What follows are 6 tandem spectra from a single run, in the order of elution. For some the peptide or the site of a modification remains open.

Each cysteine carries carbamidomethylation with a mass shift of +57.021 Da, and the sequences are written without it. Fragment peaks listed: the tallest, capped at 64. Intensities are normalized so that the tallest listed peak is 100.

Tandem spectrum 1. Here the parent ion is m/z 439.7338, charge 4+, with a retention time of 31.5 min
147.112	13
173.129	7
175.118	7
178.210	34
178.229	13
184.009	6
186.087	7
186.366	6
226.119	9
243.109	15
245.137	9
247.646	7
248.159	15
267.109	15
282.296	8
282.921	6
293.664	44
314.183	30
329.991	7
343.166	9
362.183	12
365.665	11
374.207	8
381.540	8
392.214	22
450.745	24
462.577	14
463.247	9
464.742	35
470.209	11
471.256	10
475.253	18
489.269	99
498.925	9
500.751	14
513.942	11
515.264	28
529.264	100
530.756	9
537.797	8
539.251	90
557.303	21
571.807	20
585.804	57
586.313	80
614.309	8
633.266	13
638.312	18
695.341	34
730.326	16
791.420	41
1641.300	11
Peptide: K(+114.04)KGEPHHELPPGSTK - 0.75; KK(+114.04)GEPHHELPPGSTK - 0.20
Fragment annotation (top candidate):
147.112  y1
245.137  y5^2
248.159  y2
267.109  int. HE
293.664  y6^2
374.207  y4-H2O
392.214  y4
464.742  b7^2
471.256  y5-H2O
489.269  y5
529.264  b8^2
557.303  b4
585.804  b9^2
586.313  y6
791.420  b6
Apparently also in the isolation window: GGAGVGSM(+15.99)TK (2+, m/z 440.71): b3 186.087, b4 243.109, y5 539.251, b8 633.266, y7 695.341

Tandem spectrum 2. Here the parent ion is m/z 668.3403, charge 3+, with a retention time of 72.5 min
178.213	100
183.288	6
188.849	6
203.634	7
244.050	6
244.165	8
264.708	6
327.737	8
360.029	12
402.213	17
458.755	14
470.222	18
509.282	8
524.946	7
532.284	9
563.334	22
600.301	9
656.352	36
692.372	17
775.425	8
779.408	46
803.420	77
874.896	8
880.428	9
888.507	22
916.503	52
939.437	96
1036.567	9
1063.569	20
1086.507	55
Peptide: RPPSAFFLFCSEYRPK selected as M+1 - 0.90
Formula: C94H136N24O23S
Monoisotopic mass: 2000.9931 Da
Fragment annotation:
244.165  y2
402.213  b7^2
458.755  b8^2
470.222  y7^2
509.282  b5
532.284  b9^2
563.334  y4
600.301  y9^2
656.352  b6
692.372  y5
775.425  a7
779.408  y6
803.420  b7
888.507  a8
916.503  b8
939.437  y7
1063.569  b9
1086.507  y8

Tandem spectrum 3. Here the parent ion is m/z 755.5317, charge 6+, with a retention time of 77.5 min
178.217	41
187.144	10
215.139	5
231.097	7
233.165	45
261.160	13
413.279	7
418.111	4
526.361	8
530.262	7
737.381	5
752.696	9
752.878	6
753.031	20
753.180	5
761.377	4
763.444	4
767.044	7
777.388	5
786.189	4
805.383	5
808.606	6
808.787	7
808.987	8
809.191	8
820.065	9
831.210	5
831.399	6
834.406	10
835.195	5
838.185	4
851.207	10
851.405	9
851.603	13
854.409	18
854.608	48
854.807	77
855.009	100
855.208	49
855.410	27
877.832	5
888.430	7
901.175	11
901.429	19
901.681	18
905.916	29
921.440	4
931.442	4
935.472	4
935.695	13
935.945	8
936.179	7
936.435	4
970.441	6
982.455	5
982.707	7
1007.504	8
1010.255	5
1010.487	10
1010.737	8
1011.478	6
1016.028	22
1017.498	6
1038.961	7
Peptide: FITEIWHPNVDKNGDVCISILHEPGEDKYGYEK(+114.04)PEER - 0.55; anything else - 0.45
Fragment annotation:
233.165  a2
261.160  b2
530.262  y4
752.696  p-NH3^6
888.430  y21^3
901.429  y6
905.916  y14^2
921.440  y22^3
970.441  y15^2
1038.961  y16^2

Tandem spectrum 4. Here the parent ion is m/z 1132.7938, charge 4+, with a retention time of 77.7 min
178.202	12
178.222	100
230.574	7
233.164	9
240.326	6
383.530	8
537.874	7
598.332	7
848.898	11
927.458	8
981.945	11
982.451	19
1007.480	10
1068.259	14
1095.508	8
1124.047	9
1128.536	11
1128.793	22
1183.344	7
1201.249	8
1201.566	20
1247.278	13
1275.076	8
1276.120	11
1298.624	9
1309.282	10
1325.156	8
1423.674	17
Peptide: FITEIWHPNVDK(+114.04)NGDVCISILHEPGEDKYGYEKPEER - 0.55; anything else - 0.45
Fragment annotation:
233.164  a2
848.898  y14^2
927.458  b7
981.945  y16^2
982.451  y16^2 isotope
1007.480  y8
1128.536  p-NH3^4
1128.793  p-NH3^4 isotope
1201.249  y30^3
1298.624  y10

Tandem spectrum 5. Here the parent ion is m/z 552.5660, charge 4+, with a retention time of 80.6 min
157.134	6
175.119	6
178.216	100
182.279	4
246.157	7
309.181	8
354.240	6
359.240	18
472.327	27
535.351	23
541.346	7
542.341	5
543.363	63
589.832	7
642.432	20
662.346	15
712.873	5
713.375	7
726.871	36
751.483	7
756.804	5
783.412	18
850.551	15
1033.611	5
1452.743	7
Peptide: KGK(+114.04)LPIVNEDDELVAIIAR - 0.50; K(+114.04)GKLPIVNEDDELVAIIAR - 0.45
Fragment annotation (top candidate):
175.119  y1
246.157  y2
359.240  y3
472.327  y4
541.346  b4
543.363  y5
642.432  y6
662.346  b11^2
726.871  b12^2
751.483  b6
783.412  b13^2
850.551  b7
1452.743  b12

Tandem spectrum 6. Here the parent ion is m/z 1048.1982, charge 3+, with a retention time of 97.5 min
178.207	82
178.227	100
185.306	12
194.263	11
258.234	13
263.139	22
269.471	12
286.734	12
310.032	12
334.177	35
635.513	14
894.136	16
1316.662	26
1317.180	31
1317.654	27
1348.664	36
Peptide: VYALPEDLVEVKPK(+114.04)M(+15.99)VM(+15.99)TVFACLMGR - 0.25; VYALPEDLVEVK(+114.04)PKM(+15.99)VM(+15.99)TVFACLMGR - 0.15; VYALPEDLVEVK(+114.04)PKMVM(+15.99)TVFACLM(+15.99)GR - 0.10; anything else - 0.50
Fragment annotation (top candidate):
263.139  b2
334.177  b3
1316.662  y22-CH4SO^2
1348.664  y22^2

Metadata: The sample was prepared from Homo sapiens. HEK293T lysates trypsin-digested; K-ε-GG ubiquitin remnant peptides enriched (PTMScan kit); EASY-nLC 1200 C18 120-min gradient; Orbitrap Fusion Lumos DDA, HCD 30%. Sample conditions: strain: HEK293T; material: cells; genotype: mysterin wild type overexpression; extract: K-ε-GG ubiquitin remnant peptide enrichment. The peptides result from digestion with trypsin. The fragmentation method was HCD, and the measurements were made on Orbitrap Fusion Lumos.